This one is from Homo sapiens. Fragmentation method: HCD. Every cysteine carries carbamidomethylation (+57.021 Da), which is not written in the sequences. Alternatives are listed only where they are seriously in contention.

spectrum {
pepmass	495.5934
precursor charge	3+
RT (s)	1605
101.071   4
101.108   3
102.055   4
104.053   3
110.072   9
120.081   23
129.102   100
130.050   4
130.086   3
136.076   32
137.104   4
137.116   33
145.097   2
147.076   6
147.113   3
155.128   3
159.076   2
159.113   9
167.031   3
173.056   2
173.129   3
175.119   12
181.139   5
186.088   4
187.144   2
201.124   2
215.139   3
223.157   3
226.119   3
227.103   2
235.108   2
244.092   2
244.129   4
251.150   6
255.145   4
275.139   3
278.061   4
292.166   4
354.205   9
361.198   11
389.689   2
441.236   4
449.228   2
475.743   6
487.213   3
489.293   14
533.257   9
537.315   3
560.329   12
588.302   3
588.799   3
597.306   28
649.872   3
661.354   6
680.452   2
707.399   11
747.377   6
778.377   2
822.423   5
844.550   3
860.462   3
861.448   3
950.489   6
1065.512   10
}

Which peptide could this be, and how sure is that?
{"YKKDGADFAKWR": "confident"}

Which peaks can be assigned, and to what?
101.11 K immonium; 120.08 F immonium; 136.08 Y immonium; 173.06 internal DG; 175.12 y1; 244.09 internal DGA; 244.13 internal KD; 275.14 b2-NH3; 292.17 b2; 354.21 y5 2+; 361.20 y2; 389.69 b7 2+; 441.24 y11 3+; 475.74 y8 2+; 489.29 y3; 533.26 y9 2+; 560.33 y4; 588.30 y10-H2O 2+; 588.80 y10-NH3 2+; 597.31 y10 2+; 661.35 y11 2+; 707.40 y5; 778.38 b7; 822.42 y6; 950.49 y8; 1065.51 y9